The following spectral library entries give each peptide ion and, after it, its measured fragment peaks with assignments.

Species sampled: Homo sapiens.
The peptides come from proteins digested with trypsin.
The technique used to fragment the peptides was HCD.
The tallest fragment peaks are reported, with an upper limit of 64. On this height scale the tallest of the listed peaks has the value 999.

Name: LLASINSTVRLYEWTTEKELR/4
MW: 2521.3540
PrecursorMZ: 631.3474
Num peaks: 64
120.081 99
129.102 133
130.065 114
136.076 178 imm. Y
143.118 56
157.134 75 internal-LA-CO
159.077 84 internal-AS
159.092 192 imm. W
173.129 239 internal-SI-CO
175.119 166 y1
185.129 68 internal-LA
199.181 999 a2
201.124 93 internal-SI
227.175 365 b2
249.159 51
254.149 124 internal-LAS-H2O
272.162 49 internal-LAS
288.203 249 y2
356.144 66
388.219 64 y6^2+
417.245 62 y3
456.250 51
470.236 83
519.208 82
531.786 99 y8^2+
545.339 124 y4
596.305 58 y9^2+
604.300 81
607.384 75
643.343 71
674.386 137 y5
675.685 70 y16^3+
676.016 106 y16^3+ M+1
713.388 115 y17^3+
713.712 130
738.431 105
742.387 157 y18^3+
742.727 235 y18^3+ M+1
760.065 81
760.736 113
766.070 372 y19^3+
775.430 242 y6
798.412 190
804.099 72
812.425 61 y12^2+
861.961 64 y13^2+
876.482 180 y7
883.498 56
911.490 99
912.496 166 y14^2+
912.981 122
956.011 216 y15^2+
956.503 277
963.497 51
1004.025 69 y16-H2O^2+
1004.514 85 y16-NH3^2+
1005.014 172 y16-NH3^2+ M+1
1013.027 629 y16^2+
1062.559 139 y8
1069.565 81 y17^2+
1070.074 153 y17^2+ M+1
1113.083 125 y18^2+
1191.601 62 y9
1234.641 87
Confidence in the match: secure, 99%

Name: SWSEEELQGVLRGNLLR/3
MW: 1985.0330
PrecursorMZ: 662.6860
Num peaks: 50
115.050 43
120.081 54
129.103 20
130.065 58
132.081 76
136.077 24
159.093 34 imm. W
175.119 65 y1
185.166 23
187.087 113
207.114 17
217.082 17 internal-SE
219.150 23
229.096 12
244.094 22
246.123 291 a2
248.162 18
261.159 18
269.160 32
274.118 184 b2
302.152 32
346.124 15 internal-SEE
361.152 16 b3
361.246 19
440.261 34
499.321 45 y9^2+
537.313 117
563.345 53 y10^2+
565.643 16
572.352 17 y5
619.888 115 y11^2+
684.408 123 y12^2+
707.424 17
738.898 17
739.918 20 y13-H2O^2+
748.930 206 y13^2+
795.438 22
804.447 26 y14-H2O^2+
813.451 136 y14^2+
816.417 16
824.501 15
847.965 40 y15-H2O^2+
848.459 48 y15-NH3^2+
856.967 999 y15^2+
919.989 26
951.520 16
980.597 19 y9-NH3
1081.545 27
1334.598 21
1538.807 15
Confidence in the match: secure, 99%

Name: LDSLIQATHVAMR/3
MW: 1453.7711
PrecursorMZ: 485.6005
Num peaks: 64
110.072 168 imm. H
120.081 462
129.103 239
130.087 115
131.119 109
136.076 129
147.114 180
157.134 157
173.129 512
175.120 408 y1
183.114 702
185.166 820
199.181 154
201.124 828 a2
203.067 84 internal-DS
213.161 222
225.124 122
229.119 558 b2
242.151 329 internal-IQ
249.124 124
270.146 211
288.204 81
298.141 636 b3-H2O
300.156 90
306.160 99 y2
307.167 209 y5^2+
313.189 108 internal-IQA
316.151 328 b3
317.220 230
338.183 83 internal-THV
370.720 216
377.198 453 y3
383.231 239
393.210 114 y7^2+
409.222 104 internal-ATHV
421.184 110
439.225 86
439.723 107
446.264 137
448.233 340 y8-H2O^2+
448.730 454 y8-NH3^2+
476.267 465 y4
477.245 236
478.256 87
489.258 318
496.263 98
513.782 244 y9^2+
545.800 172
559.347 150
591.300 82
595.335 85
613.327 505 y5
613.838 105 y11^2+
630.386 520
714.374 662 y6
740.441 130
741.419 585 b7
758.445 494
785.413 999 y7
871.531 107
895.466 133 y8-H2O
896.452 231 y8-NH3
913.472 867 y8
1026.560 218 y9
Confidence in the match: secure, 99%